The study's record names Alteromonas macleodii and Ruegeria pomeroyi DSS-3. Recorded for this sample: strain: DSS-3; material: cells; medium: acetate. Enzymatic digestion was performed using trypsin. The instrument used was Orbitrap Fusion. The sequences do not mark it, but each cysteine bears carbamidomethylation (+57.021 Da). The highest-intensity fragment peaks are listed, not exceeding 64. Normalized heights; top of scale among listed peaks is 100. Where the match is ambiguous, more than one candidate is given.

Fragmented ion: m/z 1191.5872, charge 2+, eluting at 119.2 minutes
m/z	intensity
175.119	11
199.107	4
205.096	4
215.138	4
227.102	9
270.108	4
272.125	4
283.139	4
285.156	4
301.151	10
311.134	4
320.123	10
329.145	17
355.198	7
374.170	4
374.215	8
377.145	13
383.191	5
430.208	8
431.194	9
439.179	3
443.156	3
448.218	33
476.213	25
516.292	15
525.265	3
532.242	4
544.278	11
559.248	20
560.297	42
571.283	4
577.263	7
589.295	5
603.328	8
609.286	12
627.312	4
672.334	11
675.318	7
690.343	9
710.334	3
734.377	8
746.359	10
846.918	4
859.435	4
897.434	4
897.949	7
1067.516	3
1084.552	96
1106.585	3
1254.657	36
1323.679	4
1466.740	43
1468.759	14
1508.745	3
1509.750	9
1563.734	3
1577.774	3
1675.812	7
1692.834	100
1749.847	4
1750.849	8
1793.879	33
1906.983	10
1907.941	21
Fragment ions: y1 +R (175.119) | y3 +QA (374.215) | y4 +W (560.297) | y5 +D (675.318) | y6 +A (746.359) | y7 +L (859.435) | y9 +PQ (1084.552) | y11 +GI (1254.657) | y13 +PD (1466.740) | y15 +PE (1692.834) | y15^2 (846.918) | y16 +T (1793.879) | y16^2 (897.434) | y17 +I (1906.983) | b2 +FG (205.096) | b3 +D (320.123) | b4 +G (377.145) | b5 +V (476.213) | b6 +I (589.295) | b7 +T (690.343) | y9-17 (1067.516) | y14-18 (1577.774) | y15-17 (1675.812) | b6-18 (571.283) | b7-18 (672.334) | a5 (448.218) | int(TP) (199.107) | int(IT) (215.138) | int(PE) (227.102) | int(PDG) (270.108) | int(DGV) (272.125) | int(GDGV) (329.145) | int(PDGI) (383.191) | int(PEPD) (439.179) | int(PQLAD) (525.265) | int(PEPDGI) (609.286)
Proposed sequence: FGDGVITPEPDGIPQLADWQAR [0.99]
PTMs: none | Theoretical neutral mass: 2381.1652 Da | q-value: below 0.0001 | Neutral mass: 2381.160 Da